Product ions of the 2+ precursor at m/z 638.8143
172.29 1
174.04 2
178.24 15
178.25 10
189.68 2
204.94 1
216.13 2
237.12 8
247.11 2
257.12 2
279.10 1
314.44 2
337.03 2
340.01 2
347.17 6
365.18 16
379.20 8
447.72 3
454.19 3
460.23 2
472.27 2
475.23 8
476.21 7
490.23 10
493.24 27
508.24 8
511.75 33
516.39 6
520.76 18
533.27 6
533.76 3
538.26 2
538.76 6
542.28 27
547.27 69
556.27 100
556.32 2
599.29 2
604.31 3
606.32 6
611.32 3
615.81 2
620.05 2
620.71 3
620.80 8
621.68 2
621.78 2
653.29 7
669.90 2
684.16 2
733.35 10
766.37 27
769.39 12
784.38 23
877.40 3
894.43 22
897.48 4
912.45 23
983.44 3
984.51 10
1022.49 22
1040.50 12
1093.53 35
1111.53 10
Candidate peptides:
1. EYSKYLQQAF | 99%
Mods: none; Elemental formula: C60H85N13O18; Calculated monoisotopic mass: 1275.6136 Da; Precursor error: +0.4 ppm; Explained intensity: 80%; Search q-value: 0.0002
Peaks accounted for: {"237.12": "y2", "365.18": "y3", "493.24": "y4", "606.32": "y5", "769.39": "y6", "897.48": "y7", "984.51": "y8", "508.24": "b4", "784.38": "b6", "912.45": "b7", "1040.50": "b8", "520.76": "b8++", "1111.53": "b9", "556.27": "b9++", "347.17": "y3-H2O", "475.23": "y4-H2O", "476.21": "y4-NH3", "490.23": "b4-H2O", "653.29": "b5-H2O", "766.37": "b6-H2O", "894.43": "b7-H2O", "447.72": "b7-H2O++", "1022.49": "b8-H2O", "511.75": "b8-H2O++", "1093.53": "b9-H2O", "547.27": "b9-H2O++", "216.13": "int. SK", "257.12": "int. QQ", "379.20": "int. YSK", "533.27": "int. YLQQ"}

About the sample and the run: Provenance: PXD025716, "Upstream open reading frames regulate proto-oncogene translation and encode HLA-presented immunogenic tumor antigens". Biological source: Homo sapiens. The sample: material: CD34-enriched hematopoietic progenitor cells from mobilized blood; clinical group: benign (no hematological malignancy); extract: HLA class I peptides (W6/32 immunoaffinity); method: nano-LC-MS/MS, Orbitrap Fusion Lumos, CID, positive. Sample preparation did not include digestion with a protease. The spectra were recorded with CID fragmentation.